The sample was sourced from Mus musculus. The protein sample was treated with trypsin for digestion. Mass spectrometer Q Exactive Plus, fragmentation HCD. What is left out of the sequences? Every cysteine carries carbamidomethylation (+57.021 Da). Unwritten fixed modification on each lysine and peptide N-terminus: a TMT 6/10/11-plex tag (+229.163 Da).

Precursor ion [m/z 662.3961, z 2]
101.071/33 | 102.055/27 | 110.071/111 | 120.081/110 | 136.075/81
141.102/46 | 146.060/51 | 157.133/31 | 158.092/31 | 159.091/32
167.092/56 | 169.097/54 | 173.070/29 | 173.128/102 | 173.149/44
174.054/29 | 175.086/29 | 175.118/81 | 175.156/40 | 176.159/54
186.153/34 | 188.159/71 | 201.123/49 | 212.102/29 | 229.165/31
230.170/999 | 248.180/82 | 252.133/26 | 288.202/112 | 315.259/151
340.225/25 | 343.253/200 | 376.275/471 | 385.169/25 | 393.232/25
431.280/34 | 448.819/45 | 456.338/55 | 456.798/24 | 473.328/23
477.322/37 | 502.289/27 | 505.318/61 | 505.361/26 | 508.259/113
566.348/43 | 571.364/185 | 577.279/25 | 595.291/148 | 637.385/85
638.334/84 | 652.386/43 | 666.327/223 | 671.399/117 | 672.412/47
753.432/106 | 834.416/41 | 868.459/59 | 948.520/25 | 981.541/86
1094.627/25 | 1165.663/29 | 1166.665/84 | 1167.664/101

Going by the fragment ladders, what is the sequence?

For precursor m/z 662.3961 and charge 2+: neutral mass 1322.778 Da.

y-ion ladder, read starting at the C-terminus, from H2O plus a proton (19.018):
y1 376.275: +357.257 = K(+229.16)
y2 505.318: +129.043 = E
y3 652.386: +147.068 = F
y4 753.432: +101.046 = T
y5 868.459: +115.027 = D
y6 981.541: +113.082 = L/I
Remaining mass between the last y ion and MH+: 342.24 = L/I with the terminal +229.16

b ladder as read from the N-terminus, with a proton (1.007) as the base:
b1 343.253: +342.246 = L/I with the terminal +229.16
b2 456.338: +113.085 = L/I
b3 571.364: +115.026 = D
b4 672.412: +101.048 = T
b6 948.520: +276.108 = possibly E + F
From the last b ion to the whole peptide (MH+, less water): 357.25 = K(+229.16)

So the match is ILDTFEK, and its mass works out to 1322.785 Da. The mass differences alone cannot distinguish L from I.

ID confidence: 0.99
Identified fragments:
- 230.170: intact tag
- 376.275: y1
- 343.253: b1
- 571.364: b3
- 315.259: a1
- 120.081: immonium F
- 753.432: y4
- 981.541: y6
- 505.318: y2
- 868.459: y5
- 456.338: b2
- 672.412: b4
- 652.386: y3
- 102.055: immonium E
- 948.520: b6